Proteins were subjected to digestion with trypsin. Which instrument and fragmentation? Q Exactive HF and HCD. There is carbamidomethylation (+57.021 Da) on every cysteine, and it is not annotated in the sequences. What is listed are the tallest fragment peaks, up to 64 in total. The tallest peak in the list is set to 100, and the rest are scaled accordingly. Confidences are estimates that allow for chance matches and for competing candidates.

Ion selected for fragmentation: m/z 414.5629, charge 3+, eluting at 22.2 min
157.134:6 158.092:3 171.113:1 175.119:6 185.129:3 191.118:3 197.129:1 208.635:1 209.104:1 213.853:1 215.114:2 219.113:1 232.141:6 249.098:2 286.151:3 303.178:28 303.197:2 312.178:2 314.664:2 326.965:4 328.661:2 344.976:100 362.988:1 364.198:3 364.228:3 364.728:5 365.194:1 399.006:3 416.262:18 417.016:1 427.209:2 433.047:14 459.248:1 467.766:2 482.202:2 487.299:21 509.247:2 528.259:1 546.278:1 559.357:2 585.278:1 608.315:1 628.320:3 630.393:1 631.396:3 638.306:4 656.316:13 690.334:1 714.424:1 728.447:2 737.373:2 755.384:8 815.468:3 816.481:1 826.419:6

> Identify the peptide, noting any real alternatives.
FAAHTGAVAIAGR [confident]

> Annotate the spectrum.
157.134 internal AI-CO, 158.092 y1-NH3, 171.113 internal AV, 175.119 y1, 185.129 internal AI, 191.118 a2, 208.635 y4(2+), 209.104 internal AH, 215.114 y2-NH3, 219.113 b2, 232.141 y2, 286.151 y3-NH3, 303.178 y3, 328.661 b7(2+), 416.262 y4, 427.209 b4, 467.766 y10-H2O(2+), 487.299 y5, 528.259 b5, 585.278 b6, 628.320 a7, 638.306 b7-H2O, 656.316 b7, 714.424 y8, 737.373 b8-H2O, 755.384 b8, 815.468 y9, 826.419 b9